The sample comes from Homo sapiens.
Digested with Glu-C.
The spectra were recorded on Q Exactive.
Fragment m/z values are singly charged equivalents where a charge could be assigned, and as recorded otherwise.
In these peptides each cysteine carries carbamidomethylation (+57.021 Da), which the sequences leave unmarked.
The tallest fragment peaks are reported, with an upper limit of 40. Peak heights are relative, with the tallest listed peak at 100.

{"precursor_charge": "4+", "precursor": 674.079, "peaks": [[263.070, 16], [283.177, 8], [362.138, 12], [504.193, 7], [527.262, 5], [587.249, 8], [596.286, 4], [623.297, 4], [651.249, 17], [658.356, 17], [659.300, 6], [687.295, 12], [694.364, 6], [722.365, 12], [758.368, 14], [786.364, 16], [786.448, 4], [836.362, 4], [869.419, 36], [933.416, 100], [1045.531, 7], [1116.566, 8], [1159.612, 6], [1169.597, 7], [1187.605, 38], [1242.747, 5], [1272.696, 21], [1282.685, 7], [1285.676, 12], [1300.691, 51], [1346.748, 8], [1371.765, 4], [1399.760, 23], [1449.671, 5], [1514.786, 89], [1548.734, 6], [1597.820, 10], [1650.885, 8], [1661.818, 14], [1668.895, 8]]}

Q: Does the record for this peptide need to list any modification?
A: Yes, the peptide carries oxidation on M16 and oxidation on M22.

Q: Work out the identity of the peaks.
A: {"651.249": "y5", "836.362": "y7", "933.416": "y8", "658.356": "b6", "786.448": "b7", "1045.531": "b10", "1116.566": "b11", "1187.605": "b12", "1300.691": "b13", "1399.760": "b14", "1514.786": "b15", "1661.818": "b16", "587.249": "y5-CH4SO", "869.419": "y8-CH4SO", "527.262": "b5-H2O", "1169.597": "b12-H2O", "1282.685": "b13-H2O", "1597.820": "b16-CH4SO", "1159.612": "a12", "1272.696": "a13", "1371.765": "a14", "263.070": "internal DM(+15.99)", "283.177": "internal GPK", "362.138": "internal VDM(+15.99)", "504.193": "internal PM(+15.99)CV", "687.295": "internal PGKPM(+15.99)C"}

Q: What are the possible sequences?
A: DGPKFLKSGDAAIVDM(+15.99)VPGKPM(+15.99)CVE
Match probability: 99%